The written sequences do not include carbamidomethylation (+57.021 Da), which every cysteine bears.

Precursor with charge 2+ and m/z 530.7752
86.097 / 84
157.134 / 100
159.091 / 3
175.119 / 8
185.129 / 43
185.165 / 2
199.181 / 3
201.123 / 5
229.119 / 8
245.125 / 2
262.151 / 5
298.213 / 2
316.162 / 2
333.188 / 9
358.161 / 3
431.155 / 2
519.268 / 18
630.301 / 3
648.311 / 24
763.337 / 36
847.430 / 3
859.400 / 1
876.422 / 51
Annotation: 86.10: immonium L/I, 157.13: a2, 159.09: immonium W, 175.12: y1, 185.13: b2, 201.12: int. LD-28, 229.12: int. LD, 245.13: y2-17, 262.15: y2, 298.21: b3, 316.16: y3-17, 333.19: y3, 358.16: int. LDE, 431.16: int. DEW, 519.27: y4, 630.30: y5-18, 648.31: y5, 763.34: y6, 859.40: y7-17, 876.42: y7
Proposed peptide: AILDEWASR (confidence 99%)
Modified residues: none; Molecular formula: C47H73N13O15; Theoretical neutral mass: 1059.5349 Da; Precursor error: +0.9 ppm; Intensity explained: 98%; Source protein: Metallopeptidase family protein (Pden_0883, A1B0F0); Species: Paracoccus denitrificans; Stretches of unproven order: A1-I2

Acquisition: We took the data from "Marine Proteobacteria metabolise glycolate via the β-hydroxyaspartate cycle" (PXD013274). The sample is from Paracoccus denitrificans PD1222. The study asks how marine Proteobacteria assimilate glyoxylate derived from glycolate, and proposes the β-hydroxyaspartate cycle. The proteome of Paracoccus denitrificans grown on glycolate was compared with growth on succinate, with four replicate cultures per carbon source. Experimental condition: strain: PD1222; material: cells; time: mid-exponential phase; extract: SDS lysate, tryptic peptides (SP3). Enzymatic digestion was performed using trypsin. Source instrument: Q Exactive.